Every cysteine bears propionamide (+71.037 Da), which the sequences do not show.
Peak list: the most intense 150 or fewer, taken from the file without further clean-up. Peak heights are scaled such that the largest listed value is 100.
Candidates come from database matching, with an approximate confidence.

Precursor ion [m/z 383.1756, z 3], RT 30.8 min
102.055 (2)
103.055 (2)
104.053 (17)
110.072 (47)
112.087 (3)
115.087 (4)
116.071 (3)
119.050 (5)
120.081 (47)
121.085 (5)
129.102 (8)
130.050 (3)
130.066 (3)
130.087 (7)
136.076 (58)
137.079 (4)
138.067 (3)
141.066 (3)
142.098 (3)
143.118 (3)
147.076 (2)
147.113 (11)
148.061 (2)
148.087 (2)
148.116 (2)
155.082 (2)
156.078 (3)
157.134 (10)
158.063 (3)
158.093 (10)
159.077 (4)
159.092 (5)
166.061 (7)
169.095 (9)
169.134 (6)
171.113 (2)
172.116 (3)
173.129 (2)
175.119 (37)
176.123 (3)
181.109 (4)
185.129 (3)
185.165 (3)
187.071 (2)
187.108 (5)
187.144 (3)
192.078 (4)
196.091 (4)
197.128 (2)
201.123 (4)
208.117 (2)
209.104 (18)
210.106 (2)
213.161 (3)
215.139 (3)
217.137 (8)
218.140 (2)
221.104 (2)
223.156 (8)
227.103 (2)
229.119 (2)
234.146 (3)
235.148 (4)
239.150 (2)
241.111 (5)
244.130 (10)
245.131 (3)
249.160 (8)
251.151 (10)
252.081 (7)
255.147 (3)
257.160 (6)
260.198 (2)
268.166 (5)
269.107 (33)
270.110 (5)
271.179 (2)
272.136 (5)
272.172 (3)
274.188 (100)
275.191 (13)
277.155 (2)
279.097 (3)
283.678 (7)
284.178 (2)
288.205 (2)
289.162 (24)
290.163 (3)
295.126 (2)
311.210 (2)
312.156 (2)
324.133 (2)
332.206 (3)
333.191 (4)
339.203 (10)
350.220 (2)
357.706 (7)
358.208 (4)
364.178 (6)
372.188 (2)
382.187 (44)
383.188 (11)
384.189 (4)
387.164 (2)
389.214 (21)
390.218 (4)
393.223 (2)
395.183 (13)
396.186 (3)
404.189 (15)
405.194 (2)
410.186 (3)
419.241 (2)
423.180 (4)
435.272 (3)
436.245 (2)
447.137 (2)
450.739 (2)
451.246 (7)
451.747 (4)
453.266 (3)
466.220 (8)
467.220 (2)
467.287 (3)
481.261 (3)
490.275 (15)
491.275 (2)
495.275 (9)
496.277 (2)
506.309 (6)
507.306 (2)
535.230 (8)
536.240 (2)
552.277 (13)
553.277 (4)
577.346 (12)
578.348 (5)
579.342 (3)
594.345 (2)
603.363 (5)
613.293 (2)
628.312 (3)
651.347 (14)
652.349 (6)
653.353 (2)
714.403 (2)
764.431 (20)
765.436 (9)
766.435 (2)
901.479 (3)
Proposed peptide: AHWAFMDNR (almost certain, 99%)
Formula: C51H70N16O13S | Precursor error: +1.8 ppm | Matched intensity: 26% | Backbone bonds with an ion: 7 of 8 | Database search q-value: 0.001 | Residues whose order the peaks leave open: A1-H2
Peak assignments: 175.119 (y_1); 289.162 (y_2); 404.189 (y_3); 535.230 (y_4); 209.104 (b_2); 395.183 (b_3); 466.220 (b_4); 613.293 (b_5); 158.093 (y_1-NH3); 272.136 (y_2-NH3); 387.164 (y_3-NH3); 181.109 (a_2); 405.194 (int WAF); 104.053 (M immonium); 110.072 (H immonium); 112.087 (R-NH3 immonium); 120.081 (F immonium); 159.092 (W immonium); 121.085 (F immonium isotope); 176.123 (y_1 isotope); 210.106 (b_2 isotope); 290.163 (y_2 isotope); 396.186 (b_3 isotope); 467.220 (b_4 isotope)
Probably co-isolated: LMHLVYDVR/3 at m/z 382.54, with 245.131 (b_2); 274.188 (y_2); 389.214 (y_3); 495.275 (b_4); 552.277 (y_4); 594.345 (b_5); 651.347 (y_5); 764.431 (y_6)

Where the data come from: The protease used was trypsin. Spectra were acquired on Q Exactive.